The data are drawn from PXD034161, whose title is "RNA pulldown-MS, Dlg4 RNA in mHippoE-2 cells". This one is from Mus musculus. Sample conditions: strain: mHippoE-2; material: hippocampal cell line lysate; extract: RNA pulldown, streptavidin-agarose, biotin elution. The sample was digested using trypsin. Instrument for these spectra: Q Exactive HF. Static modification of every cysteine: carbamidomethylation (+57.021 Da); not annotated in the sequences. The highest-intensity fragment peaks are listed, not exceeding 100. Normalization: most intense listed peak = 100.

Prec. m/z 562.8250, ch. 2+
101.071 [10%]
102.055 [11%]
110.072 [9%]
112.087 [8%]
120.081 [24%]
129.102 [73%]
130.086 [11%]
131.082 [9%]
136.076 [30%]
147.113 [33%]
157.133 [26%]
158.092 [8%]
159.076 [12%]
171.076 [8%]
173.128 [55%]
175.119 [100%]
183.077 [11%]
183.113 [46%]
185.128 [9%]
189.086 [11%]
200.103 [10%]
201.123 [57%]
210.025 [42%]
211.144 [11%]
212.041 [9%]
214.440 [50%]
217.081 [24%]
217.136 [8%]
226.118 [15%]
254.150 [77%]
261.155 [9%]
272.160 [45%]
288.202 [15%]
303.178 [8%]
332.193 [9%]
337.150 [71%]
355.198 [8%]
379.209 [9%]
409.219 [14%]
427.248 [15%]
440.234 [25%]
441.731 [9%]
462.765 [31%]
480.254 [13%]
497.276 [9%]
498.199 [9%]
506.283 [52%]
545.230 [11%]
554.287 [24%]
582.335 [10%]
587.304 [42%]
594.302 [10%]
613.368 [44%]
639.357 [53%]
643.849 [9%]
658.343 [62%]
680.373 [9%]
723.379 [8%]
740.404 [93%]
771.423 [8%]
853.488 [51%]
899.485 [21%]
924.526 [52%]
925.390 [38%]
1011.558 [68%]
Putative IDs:
#1 ISALTGHLANK: very strong
Molecular formula: C49H85N15O15; Mass error: +0.4 ppm; Bond coverage: 10 of 10; Measured neutral mass: 1123.635 Da; Residues whose order the peaks leave open: none
Assignments: 740.404 (y7), 254.150 (b3-H2O), 129.102 (y1-H2O), 1011.558 (y10), 201.123 (b2), 173.128 (a2), 639.357 (y6), 506.283 (y10++), 924.526 (y9), 853.488 (y8), 183.113 (b2-H2O), 272.160 (b3), 147.113 (y1), 462.765 (y9++), 157.133 (internal-AL-CO), 427.248 (y8++), 409.219 (internal-LTGH), 159.076 (internal-SA), 130.086 (y1-NH3), 582.335 (y5), 110.072 (Imm-H), 680.373 (b7), 332.193 (y3), 185.128 (internal-AL), 131.082 (internal-SA-CO), 261.155 (y2), 497.276 (y10-H2O++), 379.209 (internal-GHLA), 723.379 (y7-NH3)